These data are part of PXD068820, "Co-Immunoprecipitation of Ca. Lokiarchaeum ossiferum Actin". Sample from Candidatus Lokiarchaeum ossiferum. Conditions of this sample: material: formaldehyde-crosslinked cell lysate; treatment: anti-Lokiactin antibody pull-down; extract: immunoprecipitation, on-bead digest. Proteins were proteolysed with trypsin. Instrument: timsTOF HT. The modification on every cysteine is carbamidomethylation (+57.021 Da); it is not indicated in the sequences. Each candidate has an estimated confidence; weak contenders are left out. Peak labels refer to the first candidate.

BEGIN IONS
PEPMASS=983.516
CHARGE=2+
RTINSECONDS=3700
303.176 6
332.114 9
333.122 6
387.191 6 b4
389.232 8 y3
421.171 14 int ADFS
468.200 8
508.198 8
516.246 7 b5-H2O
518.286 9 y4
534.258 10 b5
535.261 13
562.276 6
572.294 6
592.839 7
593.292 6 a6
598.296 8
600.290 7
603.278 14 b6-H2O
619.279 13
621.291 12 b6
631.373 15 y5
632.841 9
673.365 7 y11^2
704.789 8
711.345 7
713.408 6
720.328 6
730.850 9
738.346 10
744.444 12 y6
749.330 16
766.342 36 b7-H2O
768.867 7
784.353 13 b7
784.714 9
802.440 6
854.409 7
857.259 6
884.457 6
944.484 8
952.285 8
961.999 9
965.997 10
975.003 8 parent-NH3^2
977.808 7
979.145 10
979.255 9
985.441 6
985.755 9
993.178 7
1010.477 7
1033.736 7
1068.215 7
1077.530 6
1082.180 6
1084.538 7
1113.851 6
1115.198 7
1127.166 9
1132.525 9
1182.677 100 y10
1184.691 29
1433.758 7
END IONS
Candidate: SIADFSYPNNILLEEIK - 0.99
Mods: none
Theoretical neutral mass: 1965.0095 Da
Intensity explained: 41%
Bond coverage: 8 of 16
Protein match: site-specific DNA-methyltransferase (adenine-specific) (NEF87_000479, A0ABY6HNP7)
Residues: 735-751
Residues whose order the peaks leave open: S1-D4, P8-I11, E15-K17